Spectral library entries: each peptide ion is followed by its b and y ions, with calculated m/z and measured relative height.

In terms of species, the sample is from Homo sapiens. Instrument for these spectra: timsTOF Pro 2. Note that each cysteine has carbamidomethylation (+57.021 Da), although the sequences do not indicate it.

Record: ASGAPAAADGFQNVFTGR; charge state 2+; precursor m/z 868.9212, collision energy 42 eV
{216.098, 80} b3 | {287.135, 41} b4
{333.188, 26} y3 | {384.188, 50} b5
{455.225, 52} b6 | {480.257, 100} y4
{526.262, 59} b7 | {597.299, 21} b8
{693.368, 28} y6 | {712.326, 31} b9
{769.348, 32} b10 | {821.426, 64} y7
{916.416, 50} b11 | {968.495, 48} y8
{1025.516, 29} y9 | {1140.543, 78} y10
{1211.580, 31} y11 | {1257.586, 38} b14
{1282.617, 35} y12 | {1353.655, 28} y13
{1404.654, 7} b15 | {1450.707, 36} y14
{1505.702, 13} b16

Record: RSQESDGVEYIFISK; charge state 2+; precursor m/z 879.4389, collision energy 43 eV
{347.229, 77} y3 | {494.297, 62} y4
{501.242, 45} b4 | {588.274, 32} b5
{703.301, 18} b6 | {770.445, 100} y6
{859.390, 35} b8 | {988.433, 38} b9
{1055.577, 54} y9 | {1151.496, 36} b10
{1257.636, 39} y11 | {1264.580, 24} b11
{1411.649, 67} b12

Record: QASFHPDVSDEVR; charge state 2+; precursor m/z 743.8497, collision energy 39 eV
{274.187, 75} y2 | {403.230, 83} y3
{434.203, 36} b4 | {571.262, 88} b5
{605.289, 27} y5 | {704.357, 48} y6
{783.342, 27} b7 | {819.384, 19} y7
{882.410, 37} b8 | {916.437, 100} y8
{1053.496, 36} y9 | {1084.469, 38} b10
{1200.564, 28} y10 | {1213.512, 9} b11
{1287.596, 44} y11 | {1358.634, 43} y12